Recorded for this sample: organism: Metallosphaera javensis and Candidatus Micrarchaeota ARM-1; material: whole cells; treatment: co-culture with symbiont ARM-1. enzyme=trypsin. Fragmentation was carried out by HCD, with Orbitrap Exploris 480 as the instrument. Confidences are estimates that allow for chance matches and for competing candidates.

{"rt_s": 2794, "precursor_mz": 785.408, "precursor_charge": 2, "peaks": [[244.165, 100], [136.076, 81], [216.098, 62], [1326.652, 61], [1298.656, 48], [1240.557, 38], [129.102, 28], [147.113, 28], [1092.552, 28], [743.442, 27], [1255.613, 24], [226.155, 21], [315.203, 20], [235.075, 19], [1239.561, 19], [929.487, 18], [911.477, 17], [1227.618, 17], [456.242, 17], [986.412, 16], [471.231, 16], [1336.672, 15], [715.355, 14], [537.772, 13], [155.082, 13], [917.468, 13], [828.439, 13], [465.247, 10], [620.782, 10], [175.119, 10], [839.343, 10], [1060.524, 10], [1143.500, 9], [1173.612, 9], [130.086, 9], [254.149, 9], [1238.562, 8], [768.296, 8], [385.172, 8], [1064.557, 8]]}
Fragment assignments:
  147.11 y1 +K
  244.17 y2 +P
  315.20 y3 +A
  471.23 b5
  715.36 b7 +MI
  828.44 b8 +L
  929.49 b9 +T
  465.25 b9²⁺
  1092.55 b10 +Y
  1255.61 b11 +Y
  1326.65 b12 +A
  129.10 y1-H2O
  130.09 y1-NH3
  226.16 y2-H2O
  911.48 b9-H2O
  456.24 b9-H2O²⁺
  537.77 b10-H2O²⁺
  1064.56 a10
  1227.62 a11
  1298.66 a12
  136.08 immonium Y
What it could be:
#1 RAGADMILTYYAPK, probability 99%
Calculated mass: 1568.8021 Da | Matched intensity: 65% | Precursor neutral mass: 1568.801 Da